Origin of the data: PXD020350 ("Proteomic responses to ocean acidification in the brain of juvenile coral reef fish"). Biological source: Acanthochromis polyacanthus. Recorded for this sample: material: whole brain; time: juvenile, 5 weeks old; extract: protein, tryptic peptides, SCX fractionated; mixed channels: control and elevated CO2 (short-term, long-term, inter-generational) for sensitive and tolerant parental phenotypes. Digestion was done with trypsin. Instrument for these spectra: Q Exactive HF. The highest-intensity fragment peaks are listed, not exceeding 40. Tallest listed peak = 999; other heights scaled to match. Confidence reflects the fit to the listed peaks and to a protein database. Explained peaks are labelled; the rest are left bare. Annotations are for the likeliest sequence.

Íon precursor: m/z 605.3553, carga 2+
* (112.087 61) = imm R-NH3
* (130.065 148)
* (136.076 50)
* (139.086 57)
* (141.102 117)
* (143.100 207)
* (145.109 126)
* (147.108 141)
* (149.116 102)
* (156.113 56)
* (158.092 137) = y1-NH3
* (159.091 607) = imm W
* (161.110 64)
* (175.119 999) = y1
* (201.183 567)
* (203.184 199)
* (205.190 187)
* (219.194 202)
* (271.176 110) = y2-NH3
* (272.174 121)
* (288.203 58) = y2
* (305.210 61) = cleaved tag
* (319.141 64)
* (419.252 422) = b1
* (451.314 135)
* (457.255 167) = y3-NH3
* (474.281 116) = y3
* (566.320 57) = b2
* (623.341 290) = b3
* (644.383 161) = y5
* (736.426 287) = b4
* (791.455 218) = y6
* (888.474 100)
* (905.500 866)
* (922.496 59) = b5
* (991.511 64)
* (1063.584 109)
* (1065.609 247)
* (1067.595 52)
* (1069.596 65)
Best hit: [iTRAQ8plex]-NFGIWLR, probability 0.99
Modifications: an iTRAQ 8-plex tag on the N-terminus | Molecular formula: C51[13C]7H88N15[15N]O12 | Monoisotopic mass: 1208.6973 Da | Intensity explained: 48% | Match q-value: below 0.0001 | Precursor neutral mass: 1208.696 Da | Order not fixed by the main ion series: none